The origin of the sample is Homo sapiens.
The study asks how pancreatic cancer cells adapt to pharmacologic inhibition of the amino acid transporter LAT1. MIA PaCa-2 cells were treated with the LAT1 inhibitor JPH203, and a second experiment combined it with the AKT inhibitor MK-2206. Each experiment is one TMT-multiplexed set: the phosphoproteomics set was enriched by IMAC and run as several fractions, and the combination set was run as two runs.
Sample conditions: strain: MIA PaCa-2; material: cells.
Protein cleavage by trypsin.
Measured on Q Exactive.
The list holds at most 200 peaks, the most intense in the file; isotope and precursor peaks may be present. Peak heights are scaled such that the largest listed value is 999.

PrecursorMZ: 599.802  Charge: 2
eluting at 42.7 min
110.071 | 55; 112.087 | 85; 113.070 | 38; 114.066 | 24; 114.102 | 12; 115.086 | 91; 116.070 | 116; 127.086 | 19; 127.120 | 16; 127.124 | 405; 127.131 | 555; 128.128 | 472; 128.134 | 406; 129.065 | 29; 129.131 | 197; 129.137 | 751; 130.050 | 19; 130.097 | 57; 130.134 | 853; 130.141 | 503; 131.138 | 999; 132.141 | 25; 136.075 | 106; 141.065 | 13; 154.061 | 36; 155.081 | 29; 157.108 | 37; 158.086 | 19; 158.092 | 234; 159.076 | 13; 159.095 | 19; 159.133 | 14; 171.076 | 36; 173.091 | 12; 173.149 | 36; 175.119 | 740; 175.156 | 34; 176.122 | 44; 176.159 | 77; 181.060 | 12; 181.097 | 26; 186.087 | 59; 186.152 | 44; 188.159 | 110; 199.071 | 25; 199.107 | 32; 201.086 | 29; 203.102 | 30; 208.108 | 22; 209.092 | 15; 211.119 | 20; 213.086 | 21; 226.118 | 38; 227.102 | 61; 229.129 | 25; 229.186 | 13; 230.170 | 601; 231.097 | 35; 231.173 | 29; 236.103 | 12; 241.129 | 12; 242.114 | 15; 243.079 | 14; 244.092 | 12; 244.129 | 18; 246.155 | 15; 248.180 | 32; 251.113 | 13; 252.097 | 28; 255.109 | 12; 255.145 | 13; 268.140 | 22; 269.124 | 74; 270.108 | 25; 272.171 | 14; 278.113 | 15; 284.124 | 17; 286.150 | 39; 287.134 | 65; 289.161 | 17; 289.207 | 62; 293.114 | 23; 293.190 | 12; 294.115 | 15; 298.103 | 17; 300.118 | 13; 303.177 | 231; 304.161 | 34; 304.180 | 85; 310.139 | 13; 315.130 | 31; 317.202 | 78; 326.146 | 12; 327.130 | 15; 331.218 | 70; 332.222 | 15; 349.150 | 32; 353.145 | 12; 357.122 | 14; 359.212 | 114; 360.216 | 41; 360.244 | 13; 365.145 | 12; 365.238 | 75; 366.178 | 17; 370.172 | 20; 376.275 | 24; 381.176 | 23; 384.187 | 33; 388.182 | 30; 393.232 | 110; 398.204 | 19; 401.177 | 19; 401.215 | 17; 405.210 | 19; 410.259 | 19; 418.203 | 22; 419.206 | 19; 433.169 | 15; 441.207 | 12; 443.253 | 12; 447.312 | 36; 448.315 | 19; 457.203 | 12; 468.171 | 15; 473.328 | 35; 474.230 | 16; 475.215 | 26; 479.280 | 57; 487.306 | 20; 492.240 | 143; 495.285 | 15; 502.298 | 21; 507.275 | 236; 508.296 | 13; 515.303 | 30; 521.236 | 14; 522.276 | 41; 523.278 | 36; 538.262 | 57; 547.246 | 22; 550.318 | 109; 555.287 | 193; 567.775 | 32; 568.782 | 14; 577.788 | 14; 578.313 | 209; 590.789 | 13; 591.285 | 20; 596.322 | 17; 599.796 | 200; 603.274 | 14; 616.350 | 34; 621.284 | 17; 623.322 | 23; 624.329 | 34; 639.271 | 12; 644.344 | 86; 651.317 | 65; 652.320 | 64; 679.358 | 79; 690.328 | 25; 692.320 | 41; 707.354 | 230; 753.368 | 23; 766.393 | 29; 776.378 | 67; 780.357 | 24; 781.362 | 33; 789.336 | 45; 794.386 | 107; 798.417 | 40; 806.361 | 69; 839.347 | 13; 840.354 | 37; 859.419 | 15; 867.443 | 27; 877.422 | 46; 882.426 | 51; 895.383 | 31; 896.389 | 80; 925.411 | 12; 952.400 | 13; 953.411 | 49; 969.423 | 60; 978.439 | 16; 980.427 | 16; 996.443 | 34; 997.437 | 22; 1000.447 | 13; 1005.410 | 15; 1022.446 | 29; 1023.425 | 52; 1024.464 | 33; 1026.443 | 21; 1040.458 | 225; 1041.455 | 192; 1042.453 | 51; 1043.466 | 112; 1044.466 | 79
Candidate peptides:
1. (tmt)-YNAESTER (confidence 0.99)
PTMs: a TMT 6/10/11-plex tag on the N-terminus
Elemental formula: C47[13C]4H80N13[15N]O19
Backbone bonds with an ion: 7 of 7
From protein: Presenilin-1 (PSEN1, P49768)
Location: 315-322
Order not shown by the fragments: none
Peaks accounted for: Imm-R-NH3 112.087; tag reporter 127.120; tag reporter 127.124; tag reporter 127.131; tag reporter 128.128; tag reporter 128.134; tag reporter 129.131; tag reporter 129.137; tag reporter 130.134; tag reporter 130.141; tag reporter 131.138; tag reporter isotope 132.141; Imm-Y 136.075; y1-H2O 157.108; y1-NH3 158.092; y1-NH3 isotope 159.095; y1 175.119; y1 isotope 176.122; cleaved tag 230.170; cleaved tag isotope 231.173; y2-H2O 286.150; y2-NH3 287.134; y2 304.161; int(NAE) 315.130; a1 365.238; y3-NH3 388.182; b1 393.232; y3 405.210; y4-H2O 474.230; y4-NH3 475.215; a2 479.280; y4 492.240; b2 507.275; a3 550.318; b3 578.313; p-H2O++ 590.789; p-NH3++ 591.285; p++ 599.796; y5-H2O 603.274; y5 621.284; a4 679.358; b4-NH3 690.328; y6 692.320; b4 707.354; a5 766.393; b5-H2O 776.378; y7-NH3 789.336; b5 794.386; y7 806.361; b6-H2O 877.422
Probable second peptide in the scan: (tmt)-EYEEDGAR, charge 2, m/z 599.28; its peaks: y2 246.155; y3 303.177; y4 418.203; b2 522.276; y5 547.246; b3 651.317; b4 780.357; y7 839.347; b5 895.383; b6 952.400